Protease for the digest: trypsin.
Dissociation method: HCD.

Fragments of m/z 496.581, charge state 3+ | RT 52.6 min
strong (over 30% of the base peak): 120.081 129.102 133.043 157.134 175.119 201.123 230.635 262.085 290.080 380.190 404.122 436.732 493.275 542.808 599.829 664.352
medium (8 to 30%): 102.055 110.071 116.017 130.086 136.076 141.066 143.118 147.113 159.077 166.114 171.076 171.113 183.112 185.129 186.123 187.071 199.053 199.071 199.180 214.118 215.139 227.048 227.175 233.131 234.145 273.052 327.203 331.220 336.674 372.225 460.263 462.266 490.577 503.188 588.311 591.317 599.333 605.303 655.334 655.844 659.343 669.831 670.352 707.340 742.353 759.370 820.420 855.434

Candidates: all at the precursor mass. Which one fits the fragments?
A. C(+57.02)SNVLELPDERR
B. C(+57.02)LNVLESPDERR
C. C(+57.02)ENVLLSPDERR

It's C: C(+57.02)ENVLLSPDERR. Matched b and y ions by option: 7 for A, 9 for B and 16 for C.

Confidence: 99%
Identified fragments: 102.055 imm E; 133.043 a1; 166.114 y2^2; 175.119 y1; 183.112 internal LS-H2O; 186.123 internal NV-CO; 199.180 internal LL-CO; 201.123 internal LS; 214.118 internal NV; 227.175 internal LL; 230.635 y3^2; 262.085 a2; 290.080 b2; 327.203 internal NVL; 331.220 y2; 336.674 y5^2; 380.190 y6^2; 404.122 b3; 436.732 y7^2; 460.263 y3; 490.577 precursor-H2O^3; 493.275 y8^2; 503.188 b4; 542.808 y9^2; 591.317 y10-NH3^2; 599.829 y10^2; 664.352 y11^2; 742.353 y6-NH3; 759.370 y6; 855.434 y7-NH3